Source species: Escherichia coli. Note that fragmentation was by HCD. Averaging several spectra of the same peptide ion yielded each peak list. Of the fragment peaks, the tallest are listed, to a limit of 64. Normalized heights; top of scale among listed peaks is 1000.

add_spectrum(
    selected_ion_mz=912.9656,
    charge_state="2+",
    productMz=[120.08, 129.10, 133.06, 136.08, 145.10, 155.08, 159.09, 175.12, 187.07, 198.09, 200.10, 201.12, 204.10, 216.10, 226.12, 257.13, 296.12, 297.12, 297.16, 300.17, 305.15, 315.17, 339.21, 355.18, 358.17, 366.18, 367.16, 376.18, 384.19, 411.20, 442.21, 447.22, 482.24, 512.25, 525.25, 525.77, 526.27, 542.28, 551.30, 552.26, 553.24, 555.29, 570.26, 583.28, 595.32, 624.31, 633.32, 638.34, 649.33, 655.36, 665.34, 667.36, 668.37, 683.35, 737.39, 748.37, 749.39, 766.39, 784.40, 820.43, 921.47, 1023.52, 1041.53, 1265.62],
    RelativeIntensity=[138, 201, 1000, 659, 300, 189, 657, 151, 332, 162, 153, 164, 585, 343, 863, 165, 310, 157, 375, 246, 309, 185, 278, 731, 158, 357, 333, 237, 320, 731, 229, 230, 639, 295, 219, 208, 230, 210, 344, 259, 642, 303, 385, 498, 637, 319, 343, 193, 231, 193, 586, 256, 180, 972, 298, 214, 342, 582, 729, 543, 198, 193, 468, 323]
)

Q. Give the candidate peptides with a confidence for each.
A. QSPAWLTPQGQALAATAN
Match confidence: confident

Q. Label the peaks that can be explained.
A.
| m/z | ion |
|---|---|
| 133.06 | y1 |
| 159.09 | immonium W |
| 187.07 | y2-NH3 |
| 198.09 | b2-H2O |
| 200.10 | int. QA |
| 204.10 | y2 |
| 216.10 | b2 |
| 226.12 | int. PQ |
| 257.13 | int. GQA |
| 296.12 | b3-NH3 |
| 300.17 | int. WL |
| 305.15 | y3 |
| 315.17 | int. AATA |
| 355.18 | int. PAW |
| 358.17 | y4-H2O |
| 366.18 | b4-H2O |
| 367.16 | b4-NH3 |
| 376.18 | y4 |
| 384.19 | b4 |
| 411.20 | int. PQGQ |
| 442.21 | int. SPAW |
| 447.22 | y5 |
| 482.24 | int. PQGQA |
| 542.28 | a5 |
| 552.26 | b5-H2O |
| 553.24 | b5-NH3 |
| 570.26 | b5 |
| 595.32 | int. PQGQAL |
| 655.36 | a6 |
| 665.34 | b6-H2O |
| 683.35 | b6 |
| 766.39 | b7-H2O |
| 784.40 | b7 |
| 1023.52 | y11-H2O |
| 1041.53 | y11 |
| 1265.62 | b12 |

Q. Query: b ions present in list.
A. b2, b4, b5, b6, b7 and b12.

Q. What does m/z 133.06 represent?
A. It is y1 at m/z 133.06: the last residue (N), charge 1+.